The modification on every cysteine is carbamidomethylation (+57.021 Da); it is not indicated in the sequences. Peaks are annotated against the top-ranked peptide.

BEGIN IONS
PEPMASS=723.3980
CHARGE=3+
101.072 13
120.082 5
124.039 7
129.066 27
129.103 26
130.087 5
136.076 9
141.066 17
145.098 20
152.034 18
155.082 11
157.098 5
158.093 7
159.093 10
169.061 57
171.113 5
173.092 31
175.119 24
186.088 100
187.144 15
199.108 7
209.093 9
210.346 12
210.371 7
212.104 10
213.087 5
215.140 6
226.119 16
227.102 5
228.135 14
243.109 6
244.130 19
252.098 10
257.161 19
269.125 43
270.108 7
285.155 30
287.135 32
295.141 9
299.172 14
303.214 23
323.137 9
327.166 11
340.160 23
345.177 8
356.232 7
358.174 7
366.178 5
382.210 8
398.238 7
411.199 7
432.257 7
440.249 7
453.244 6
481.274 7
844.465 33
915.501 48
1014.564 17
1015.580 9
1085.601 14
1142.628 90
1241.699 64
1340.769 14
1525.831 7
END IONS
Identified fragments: 175.119 y1 +R, 303.214 y2 +K, 432.257 y3 +E, 844.465 y7, 915.501 y8 +A, 1014.564 y9 +V, 1085.601 y10 +A, 1142.628 y11 +G, 1241.699 y12 +V, 1340.769 y13 +V, 186.088 b2 +GQ, 287.135 b3 +T, 358.174 b4 +A, 169.061 b2-17, 269.125 b3-18, 270.108 b3-17, 340.160 b4-18, 411.199 b5-18, 158.093 a2, 129.066 GA internal, 129.103 VG-28 internal, 145.098 TA-28 internal, 155.082 TA-18 internal, 157.098 VG internal, 171.113 IG internal, 173.092 TA internal, 187.144 TI-28 internal, 215.140 TI internal, 226.119 TAA-18 internal, 228.135 IGG internal, 243.109 NQ internal, 244.130 TAA internal, 285.155 GGAV internal, 299.172 IGGA internal, 345.177 TAAT internal, 101.072 Imm-Q
Proposed sequence: GQTAATIGGAVVGAVAGNQIEKR
Est. probability: 99%
Formula: C91H158N30O31
Calculated monoisotopic mass: 2167.1709 Da
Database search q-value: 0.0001
Species: Cupriavidus necator
Order not fixed by the main ion series: G1-Q2, A5-A10, G17-I20

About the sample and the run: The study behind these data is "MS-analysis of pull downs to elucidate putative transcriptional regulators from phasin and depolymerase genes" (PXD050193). Species of origin: Cupriavidus necator H16. Sample details: strain: Re2058/pCB113 (derived from H16); material: promoter pull-down eluate from crude protein extract; medium: mineral salts medium with canola oil and urea; treatment: promoter DNA pull-down. Proteins were digested with trypsin. Instrument of acquisition: Q Exactive HF. Charge deconvolution was applied to those fragments whose charge was readable.